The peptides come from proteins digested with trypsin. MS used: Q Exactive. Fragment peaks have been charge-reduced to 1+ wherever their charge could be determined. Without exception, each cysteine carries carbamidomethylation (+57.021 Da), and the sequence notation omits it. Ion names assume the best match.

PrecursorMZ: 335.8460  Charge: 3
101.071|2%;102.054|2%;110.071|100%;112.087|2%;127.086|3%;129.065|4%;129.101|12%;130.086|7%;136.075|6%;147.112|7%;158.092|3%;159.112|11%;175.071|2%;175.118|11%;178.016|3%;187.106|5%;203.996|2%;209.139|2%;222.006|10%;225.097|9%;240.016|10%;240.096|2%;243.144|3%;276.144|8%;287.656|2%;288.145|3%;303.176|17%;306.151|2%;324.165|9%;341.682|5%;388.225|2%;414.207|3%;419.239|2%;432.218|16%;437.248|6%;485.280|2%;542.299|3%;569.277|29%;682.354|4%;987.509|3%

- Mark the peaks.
  175.118 [y1 +R], 303.176 [y2 +Q], 432.218 [y3 +E], 569.277 [y4 +H], 682.354 [y5 +L], 341.682 [y5++], 225.097 [b2 +HS], 324.165 [b3 +V], 437.248 [b4 +L], 287.656 [b5++ +H], 158.092 [y1-NH3], 414.207 [y3-H2O], 306.151 [b3-H2O], 419.239 [b4-H2O], 159.112 [int SV-CO], 187.106 [int SV], 101.071 [immonium Q], 102.054 [immonium E], 110.071 [immonium H], 112.087 [immonium R-NH3]

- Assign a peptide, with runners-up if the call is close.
  HSVLHEQR - almost certain

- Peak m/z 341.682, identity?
  Peak m/z 341.682 -> y5++: the last 5 residues (LHEQR), charge 2+.

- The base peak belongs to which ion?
  The peak at m/z 110.071 comes from immonium H, that is, the immonium ion of histidine.

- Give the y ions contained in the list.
  y1, y2, y3, y4 and y5.

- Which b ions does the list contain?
  b2, b3, b4 and b5.